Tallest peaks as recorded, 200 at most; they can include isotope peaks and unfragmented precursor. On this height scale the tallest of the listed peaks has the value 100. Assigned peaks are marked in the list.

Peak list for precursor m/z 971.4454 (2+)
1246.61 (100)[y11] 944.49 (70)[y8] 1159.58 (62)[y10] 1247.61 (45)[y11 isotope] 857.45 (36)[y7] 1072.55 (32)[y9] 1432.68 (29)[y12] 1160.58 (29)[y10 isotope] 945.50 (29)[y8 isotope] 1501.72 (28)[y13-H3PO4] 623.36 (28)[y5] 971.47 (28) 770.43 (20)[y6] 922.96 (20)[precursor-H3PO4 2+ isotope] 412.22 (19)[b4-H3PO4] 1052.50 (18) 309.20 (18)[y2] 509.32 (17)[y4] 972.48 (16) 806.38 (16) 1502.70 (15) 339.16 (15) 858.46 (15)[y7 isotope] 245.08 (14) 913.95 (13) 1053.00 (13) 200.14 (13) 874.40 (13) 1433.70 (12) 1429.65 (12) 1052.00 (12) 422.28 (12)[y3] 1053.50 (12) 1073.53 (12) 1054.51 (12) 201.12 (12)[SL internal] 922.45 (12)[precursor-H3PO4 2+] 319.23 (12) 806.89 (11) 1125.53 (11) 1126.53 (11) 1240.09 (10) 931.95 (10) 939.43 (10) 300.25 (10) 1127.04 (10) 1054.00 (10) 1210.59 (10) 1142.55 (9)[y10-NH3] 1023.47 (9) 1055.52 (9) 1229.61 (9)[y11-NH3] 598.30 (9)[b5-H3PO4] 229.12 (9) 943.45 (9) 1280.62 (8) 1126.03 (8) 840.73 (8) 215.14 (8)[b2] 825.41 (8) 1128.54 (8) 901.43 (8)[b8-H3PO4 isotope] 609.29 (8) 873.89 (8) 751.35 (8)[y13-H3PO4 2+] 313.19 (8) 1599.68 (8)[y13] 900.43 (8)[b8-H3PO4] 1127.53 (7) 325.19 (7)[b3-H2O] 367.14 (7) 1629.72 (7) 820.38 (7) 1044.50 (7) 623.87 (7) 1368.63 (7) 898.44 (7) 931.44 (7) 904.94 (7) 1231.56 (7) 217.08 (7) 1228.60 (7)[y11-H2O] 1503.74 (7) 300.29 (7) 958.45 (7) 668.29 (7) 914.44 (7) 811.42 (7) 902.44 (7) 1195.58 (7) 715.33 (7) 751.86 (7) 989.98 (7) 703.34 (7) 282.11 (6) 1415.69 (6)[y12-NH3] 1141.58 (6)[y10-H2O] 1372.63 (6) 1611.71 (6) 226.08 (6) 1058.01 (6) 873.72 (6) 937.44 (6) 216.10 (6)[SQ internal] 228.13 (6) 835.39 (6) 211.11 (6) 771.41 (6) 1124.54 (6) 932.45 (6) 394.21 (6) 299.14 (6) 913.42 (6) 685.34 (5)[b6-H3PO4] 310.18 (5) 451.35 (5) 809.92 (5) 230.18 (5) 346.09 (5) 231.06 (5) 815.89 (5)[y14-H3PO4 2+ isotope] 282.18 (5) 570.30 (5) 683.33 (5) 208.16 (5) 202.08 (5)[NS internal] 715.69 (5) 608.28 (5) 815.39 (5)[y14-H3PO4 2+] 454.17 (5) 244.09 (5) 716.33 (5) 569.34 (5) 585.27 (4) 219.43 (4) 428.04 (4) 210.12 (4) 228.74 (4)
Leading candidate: LTQS[Phospho]WSSQSSFNSLQR[Label:13C(6)]
Estimated probability: 0.98
Chemical formula: C73[13C]6H123N24O31P; Calculated mass: 1940.8725 Da; Precursor mass error: +1.9 ppm; Intensity explained: 48%; Species: Homo sapiens; Measured neutral mass: 1940.876 Da

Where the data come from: organism=Homo sapiens. Recorded for this sample: strain: Jurkat (CD22BBz CAR clone) co-incubated with NALM6; material: cells; time: 15 min co-incubation; extract: phosphopeptides (TiO2 and Fe-NTA enrichment); fraction: high pH fraction 5. Proteins were cut into peptides with trypsin. Acquisition: HCD on Q Exactive HF-X.